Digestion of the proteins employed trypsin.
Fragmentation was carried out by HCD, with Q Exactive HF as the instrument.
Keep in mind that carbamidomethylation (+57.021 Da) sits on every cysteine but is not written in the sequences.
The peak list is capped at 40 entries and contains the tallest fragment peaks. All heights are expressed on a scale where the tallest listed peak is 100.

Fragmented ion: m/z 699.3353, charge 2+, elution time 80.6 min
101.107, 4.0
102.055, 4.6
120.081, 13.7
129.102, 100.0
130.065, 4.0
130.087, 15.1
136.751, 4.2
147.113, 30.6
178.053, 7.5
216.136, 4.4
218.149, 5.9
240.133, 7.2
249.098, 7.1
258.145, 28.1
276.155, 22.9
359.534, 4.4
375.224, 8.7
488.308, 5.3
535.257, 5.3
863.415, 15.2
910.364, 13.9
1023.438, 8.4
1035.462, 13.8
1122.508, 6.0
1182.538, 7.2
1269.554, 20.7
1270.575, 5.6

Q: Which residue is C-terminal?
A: That is lysine (K).

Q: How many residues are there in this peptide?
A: It contains 12 residues.

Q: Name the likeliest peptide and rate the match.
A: KSFGN(+0.98)DEMLVEK
Posterior probability: 98%
Close rivals: -

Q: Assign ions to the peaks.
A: y1-H2O 129.102; y1 147.113; y2-H2O 258.145; y2 276.155; y11 1269.554; y7 863.415; y1-NH3 130.087; b8 910.364; y9 1035.462; imm(F) 120.081; y3 375.224; b9 1023.438; y10 1182.538; b10 1122.508; b5 535.257; y4 488.308; imm(E) 102.055; b2 216.136; a1 101.107

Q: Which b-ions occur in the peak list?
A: b2, b5, b8, b9 and b10.

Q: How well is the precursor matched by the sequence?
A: From the calculated m/z, 699.3345, an error of +1.2 ppm follows.

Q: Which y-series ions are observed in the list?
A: y1, y2, y3, y4, y7, y9, y10 and y11.

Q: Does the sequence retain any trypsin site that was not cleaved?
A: 1: after K1.